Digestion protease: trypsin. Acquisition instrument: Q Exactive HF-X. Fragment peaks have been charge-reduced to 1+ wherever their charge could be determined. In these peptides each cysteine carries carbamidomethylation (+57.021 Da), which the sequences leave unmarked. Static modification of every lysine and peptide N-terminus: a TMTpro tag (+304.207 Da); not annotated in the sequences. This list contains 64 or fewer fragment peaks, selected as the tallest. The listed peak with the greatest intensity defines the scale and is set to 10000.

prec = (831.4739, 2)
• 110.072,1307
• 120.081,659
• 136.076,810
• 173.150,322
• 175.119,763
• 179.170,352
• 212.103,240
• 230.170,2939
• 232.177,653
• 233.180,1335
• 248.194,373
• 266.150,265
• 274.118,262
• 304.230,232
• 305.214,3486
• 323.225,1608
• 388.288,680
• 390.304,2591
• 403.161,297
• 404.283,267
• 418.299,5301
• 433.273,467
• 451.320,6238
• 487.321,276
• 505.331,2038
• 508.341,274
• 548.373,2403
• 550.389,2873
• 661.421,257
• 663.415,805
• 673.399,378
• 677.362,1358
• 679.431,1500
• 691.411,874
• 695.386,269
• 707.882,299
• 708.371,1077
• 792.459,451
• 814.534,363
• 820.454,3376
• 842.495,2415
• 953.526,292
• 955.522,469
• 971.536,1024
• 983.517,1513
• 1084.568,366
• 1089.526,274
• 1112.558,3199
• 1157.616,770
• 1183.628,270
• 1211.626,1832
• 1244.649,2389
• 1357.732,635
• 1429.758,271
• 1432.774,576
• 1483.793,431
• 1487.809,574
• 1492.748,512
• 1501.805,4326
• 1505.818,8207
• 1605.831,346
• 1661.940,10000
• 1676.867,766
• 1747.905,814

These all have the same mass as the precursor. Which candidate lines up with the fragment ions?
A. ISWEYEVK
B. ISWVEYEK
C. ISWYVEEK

Chosen: A (ISWEYEVK).

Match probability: 99%
Peak identities: 1661.940 [precursor], 451.320 [y1], 418.299 [b1], 305.214 [whole tag], 820.454 [b4], 1112.558 [b6], 550.389 [y2], 390.304 [a1], 842.495 [y4], 1244.649 [y7], 505.331 [b2], 1211.626 [b7], 983.517 [b5], 679.431 [y3], 971.536 [y5], 691.411 [b3], 136.076 [Imm-Y], 663.415 [a3], 1157.616 [y6], 955.522 [a5], 792.459 [a4], 673.399 [b3-H2O], 1084.568 [a6], 403.161 [int(SWE)], 953.526 [y5-H2O], 487.321 [b2-H2O], 1183.628 [a7], 274.118 [int(SW)], 661.421 [y3-H2O]